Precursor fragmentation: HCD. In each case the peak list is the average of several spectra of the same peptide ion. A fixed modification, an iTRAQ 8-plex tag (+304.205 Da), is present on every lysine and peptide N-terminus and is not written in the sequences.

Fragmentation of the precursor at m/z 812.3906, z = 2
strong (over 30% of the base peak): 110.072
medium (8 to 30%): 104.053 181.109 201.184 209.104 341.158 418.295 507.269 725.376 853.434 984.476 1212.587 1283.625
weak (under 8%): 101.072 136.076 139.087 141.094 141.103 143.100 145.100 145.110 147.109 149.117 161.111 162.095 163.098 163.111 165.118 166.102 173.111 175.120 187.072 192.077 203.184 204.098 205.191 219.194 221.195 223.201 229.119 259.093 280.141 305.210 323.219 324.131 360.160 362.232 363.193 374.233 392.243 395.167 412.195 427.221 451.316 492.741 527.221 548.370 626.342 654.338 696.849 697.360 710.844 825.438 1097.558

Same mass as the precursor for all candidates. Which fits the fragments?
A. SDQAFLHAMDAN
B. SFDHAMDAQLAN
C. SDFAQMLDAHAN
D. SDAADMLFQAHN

C - SDFAQMLDAHAN. The matched b and y ions number 5 for A, 4 for B, 14 for C and 4 for D.

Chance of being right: 0.99
Explained peaks:
imm(H) 110.072
internal AH 209.104
b(5) 853.434
b(2) 507.269
b(8) 1212.587
y(3) 341.158
b(9) 1283.625
imm(M) 104.053
b(4) 725.376
b(6) 984.476
internal AH-CO 181.109
b(3) 654.338
whole tag 305.210
y(3)-NH3 324.131
y(4) 412.195
b(1) 392.243
internal AHA 280.141
imm(Q) 101.072
b(7) 1097.558
internal MLD 360.160
b(10)(2+) 710.844
y(4)-NH3 395.167
y(5) 527.221
internal LD 229.119
a(5) 825.438
a(3) 626.342
y(2) 204.098
y(2)-NH3 187.072